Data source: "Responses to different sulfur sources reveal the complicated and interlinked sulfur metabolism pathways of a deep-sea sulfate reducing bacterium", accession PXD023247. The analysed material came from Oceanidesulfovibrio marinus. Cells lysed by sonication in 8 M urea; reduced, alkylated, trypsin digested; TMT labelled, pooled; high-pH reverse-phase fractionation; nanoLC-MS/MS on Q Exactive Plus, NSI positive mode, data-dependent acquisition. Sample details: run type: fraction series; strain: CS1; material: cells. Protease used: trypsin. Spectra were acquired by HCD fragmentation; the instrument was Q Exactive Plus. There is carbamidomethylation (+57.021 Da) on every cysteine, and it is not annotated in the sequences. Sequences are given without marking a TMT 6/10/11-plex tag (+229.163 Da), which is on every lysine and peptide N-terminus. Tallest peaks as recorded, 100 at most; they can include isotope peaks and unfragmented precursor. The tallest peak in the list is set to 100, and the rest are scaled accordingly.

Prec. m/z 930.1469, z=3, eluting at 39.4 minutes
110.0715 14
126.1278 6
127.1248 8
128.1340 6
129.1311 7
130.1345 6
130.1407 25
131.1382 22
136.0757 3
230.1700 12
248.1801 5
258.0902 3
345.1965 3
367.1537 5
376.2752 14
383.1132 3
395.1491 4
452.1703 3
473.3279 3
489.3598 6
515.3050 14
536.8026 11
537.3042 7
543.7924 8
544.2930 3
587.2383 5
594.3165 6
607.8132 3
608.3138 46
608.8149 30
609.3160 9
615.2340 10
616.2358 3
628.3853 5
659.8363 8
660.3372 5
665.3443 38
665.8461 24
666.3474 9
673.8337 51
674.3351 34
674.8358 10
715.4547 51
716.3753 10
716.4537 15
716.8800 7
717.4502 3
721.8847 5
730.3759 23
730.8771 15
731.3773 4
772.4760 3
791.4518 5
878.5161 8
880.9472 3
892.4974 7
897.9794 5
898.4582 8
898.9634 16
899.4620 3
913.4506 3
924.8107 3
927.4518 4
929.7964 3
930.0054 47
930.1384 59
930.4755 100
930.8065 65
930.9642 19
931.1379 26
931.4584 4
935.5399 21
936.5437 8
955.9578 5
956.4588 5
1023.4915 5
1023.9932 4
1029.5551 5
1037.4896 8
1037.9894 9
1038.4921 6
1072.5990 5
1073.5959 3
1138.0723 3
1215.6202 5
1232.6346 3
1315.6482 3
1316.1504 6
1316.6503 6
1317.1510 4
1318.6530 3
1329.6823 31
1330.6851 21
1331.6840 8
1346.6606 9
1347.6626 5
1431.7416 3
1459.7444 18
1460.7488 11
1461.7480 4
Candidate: GIDIYTHGEMIPCHGYPELK (confidence 99%)
Elemental formula: C120[13C]8H196N28[15N]2O35S2
Theoretical neutral mass: 2787.4130 Da
Precursor mass error: +2.1 ppm
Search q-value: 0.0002
Measured neutral mass: 2787.419 Da
Residues the ladder does not order: G1-D3, P17-E18
Fragment ions: 110.0715 (imm H), 126.1278 (tag reporter), 127.1248 (tag reporter), 128.1340 (tag reporter), 129.1311 (tag reporter), 130.1345 (tag reporter), 130.1407 (tag reporter), 131.1382 (tag reporter), 136.0757 (imm Y), 230.1700 (whole tag), 258.0902 (internal PC), 376.2752 (y1), 395.1491 (internal PCH), 452.1703 (internal PCHG), 489.3598 (y2), 515.3050 (b3), 536.8026 (y7++), 537.3042 (y7++ 13C), 543.7924 (b8++), 544.2930 (b8++ 13C), 607.8132 (y8-H2O++), 608.3138 (b9++), 608.8149 (b9++ 13C), 609.3160 (b9++ 13C2), 615.2340 (internal PCHGY), 616.2358 (internal PCHGY 13C), 628.3853 (b4), 665.3443 (y9++), 665.8461 (y9++ 13C), 666.3474 (y9++ 13C2), 673.8337 (b10++), 674.3351 (b10++ 13C), 674.8358 (b10++ 13C2), 715.4547 (y4), 716.4537 (y4 13C), 721.8847 (y10++), 730.3759 (b11++), 730.8771 (b11++ 13C), 731.3773 (b11++ 13C2), 791.4518 (b5), 878.5161 (y5), 892.4974 (b6), 927.4518 (b14++), 930.1384 (parent+++), 930.4755 (parent+++ 13C), 930.8065 (parent+++ 13C2), 931.1379 (parent+++ 13C3), 935.5399 (y6), 936.5437 (y6 13C), 955.9578 (b15++), 956.4588 (b15++ 13C), 1029.5551 (b7), 1037.4896 (b16++), 1037.9894 (b16++ 13C), 1038.4921 (b16++ 13C2), 1072.5990 (y7), 1073.5959 (y7 13C), 1215.6202 (b9), 1232.6346 (y8), 1329.6823 (y9), 1330.6851 (y9 13C), 1331.6840 (y9 13C2), 1346.6606 (b10), 1347.6626 (b10 13C), 1431.7416 (a11), 1459.7444 (b11), 1460.7488 (b11 13C), 1461.7480 (b11 13C2)